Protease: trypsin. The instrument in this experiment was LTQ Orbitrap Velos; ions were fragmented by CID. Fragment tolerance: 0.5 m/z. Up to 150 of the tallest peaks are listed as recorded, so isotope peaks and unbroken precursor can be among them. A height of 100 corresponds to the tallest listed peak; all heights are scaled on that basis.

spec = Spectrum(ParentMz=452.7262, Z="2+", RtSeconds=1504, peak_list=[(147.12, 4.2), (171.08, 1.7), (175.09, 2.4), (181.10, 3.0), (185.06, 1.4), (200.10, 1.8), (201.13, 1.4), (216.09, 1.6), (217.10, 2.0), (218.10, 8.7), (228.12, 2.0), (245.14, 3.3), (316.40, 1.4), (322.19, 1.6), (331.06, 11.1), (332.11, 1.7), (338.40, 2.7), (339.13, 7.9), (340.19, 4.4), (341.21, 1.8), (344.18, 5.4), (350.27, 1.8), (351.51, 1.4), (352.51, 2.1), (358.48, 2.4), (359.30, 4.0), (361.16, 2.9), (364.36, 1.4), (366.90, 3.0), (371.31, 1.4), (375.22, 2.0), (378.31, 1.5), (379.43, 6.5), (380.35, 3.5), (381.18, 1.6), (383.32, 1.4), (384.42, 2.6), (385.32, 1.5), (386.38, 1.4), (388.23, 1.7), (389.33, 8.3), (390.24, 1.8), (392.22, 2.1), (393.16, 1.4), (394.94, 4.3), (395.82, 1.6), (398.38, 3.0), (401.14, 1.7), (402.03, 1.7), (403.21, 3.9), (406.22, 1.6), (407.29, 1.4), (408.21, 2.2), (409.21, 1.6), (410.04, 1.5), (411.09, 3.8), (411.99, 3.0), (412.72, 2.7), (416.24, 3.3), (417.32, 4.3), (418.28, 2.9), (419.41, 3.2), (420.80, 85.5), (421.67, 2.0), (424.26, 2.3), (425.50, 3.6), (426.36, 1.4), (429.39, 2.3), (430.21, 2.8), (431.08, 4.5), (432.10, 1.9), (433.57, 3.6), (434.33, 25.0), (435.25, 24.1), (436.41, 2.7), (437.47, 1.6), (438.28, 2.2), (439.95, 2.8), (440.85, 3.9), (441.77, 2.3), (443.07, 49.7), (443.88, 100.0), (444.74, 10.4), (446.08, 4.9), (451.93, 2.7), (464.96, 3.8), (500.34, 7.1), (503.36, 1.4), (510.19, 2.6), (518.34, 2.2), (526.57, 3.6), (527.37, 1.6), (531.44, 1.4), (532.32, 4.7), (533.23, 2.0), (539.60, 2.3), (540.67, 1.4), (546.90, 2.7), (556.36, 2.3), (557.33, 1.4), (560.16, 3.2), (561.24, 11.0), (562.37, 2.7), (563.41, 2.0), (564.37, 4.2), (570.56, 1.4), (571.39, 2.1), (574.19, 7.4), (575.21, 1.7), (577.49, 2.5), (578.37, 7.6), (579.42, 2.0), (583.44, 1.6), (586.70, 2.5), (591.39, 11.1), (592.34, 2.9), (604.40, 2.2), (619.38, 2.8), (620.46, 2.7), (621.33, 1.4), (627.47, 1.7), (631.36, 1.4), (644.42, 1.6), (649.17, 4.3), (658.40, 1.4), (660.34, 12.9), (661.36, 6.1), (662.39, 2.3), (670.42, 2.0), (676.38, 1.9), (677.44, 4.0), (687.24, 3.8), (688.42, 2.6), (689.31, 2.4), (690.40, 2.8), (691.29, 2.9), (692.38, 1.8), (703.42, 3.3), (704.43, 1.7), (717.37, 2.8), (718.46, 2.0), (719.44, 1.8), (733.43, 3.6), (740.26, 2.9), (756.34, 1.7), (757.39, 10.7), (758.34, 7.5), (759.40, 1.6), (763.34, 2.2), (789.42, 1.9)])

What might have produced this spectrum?
M[+15.9949]PVDDIAK
Confidence: 99%
Other candidates: -

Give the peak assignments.
147.12,y1
218.10,y2
561.24,y5
660.34,y6
757.39,y7
245.14,b2
344.18,b3
574.19,b5
687.24,b6
331.06,y3 or y6++
443.88,p-H2O++
562.37,y5 iso1
575.21,b5 iso1
661.36,y6 iso1

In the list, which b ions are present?
b2, b3, b5 and b6.